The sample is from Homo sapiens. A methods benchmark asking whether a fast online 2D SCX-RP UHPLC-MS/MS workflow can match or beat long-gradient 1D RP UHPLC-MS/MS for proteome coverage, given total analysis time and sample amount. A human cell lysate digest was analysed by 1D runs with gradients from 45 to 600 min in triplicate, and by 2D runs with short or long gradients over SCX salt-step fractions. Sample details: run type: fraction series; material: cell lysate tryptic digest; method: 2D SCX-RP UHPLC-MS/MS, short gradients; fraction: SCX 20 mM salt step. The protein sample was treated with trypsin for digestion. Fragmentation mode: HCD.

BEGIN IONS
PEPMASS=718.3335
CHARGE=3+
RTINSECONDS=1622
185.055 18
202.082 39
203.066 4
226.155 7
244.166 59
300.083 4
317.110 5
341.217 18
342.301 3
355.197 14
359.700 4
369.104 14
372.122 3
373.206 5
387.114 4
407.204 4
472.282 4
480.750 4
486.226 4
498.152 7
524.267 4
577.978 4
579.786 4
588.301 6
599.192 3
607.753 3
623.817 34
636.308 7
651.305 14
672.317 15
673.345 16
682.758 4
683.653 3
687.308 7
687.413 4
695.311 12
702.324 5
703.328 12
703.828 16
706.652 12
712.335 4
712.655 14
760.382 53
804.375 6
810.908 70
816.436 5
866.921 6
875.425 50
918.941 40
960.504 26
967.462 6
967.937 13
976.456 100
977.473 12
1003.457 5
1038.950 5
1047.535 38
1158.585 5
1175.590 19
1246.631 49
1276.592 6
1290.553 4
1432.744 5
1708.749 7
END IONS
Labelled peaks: 244.166 y2 | 373.206 y3 | 472.282 y4 | 687.413 y6 | 816.436 y7 | 960.504 y9 | 480.750 y9++ | 1047.535 y10 | 524.267 y10++ | 1175.590 y11 | 588.301 y11++ | 1246.631 y12 | 623.817 y12++ | 673.345 y13++ | 1432.744 y14 | 760.382 y15++ | 810.908 y16++ | 875.425 y17++ | 918.941 y18++ | 976.456 y19++ | 651.305 y19+++ | 202.082 b2 | 317.110 b3 | 226.155 y2-H2O | 355.197 y3-H2O | 1158.585 y11-NH3 | 579.786 y11-NH3++ | 866.921 y17-NH3++ | 967.462 y19-H2O++ | 967.937 y19-NH3++ | 185.055 b2-NH3 | 300.083 b3-NH3 | 387.114 b4-NH3 | 712.335 p-H2O+++ | 712.655 p-NH3+++ | 203.066 internal DS
Best match: SNDSETSSVAQSGSESKVEPK, 99%
Modified residues: none
Calculated mass: 2151.9768 Da
Bond coverage: 16 of 20
Observed mass: 2151.979 Da
Stretches of unproven order: S1-N2, G13-S14, S16-K17, P20-K21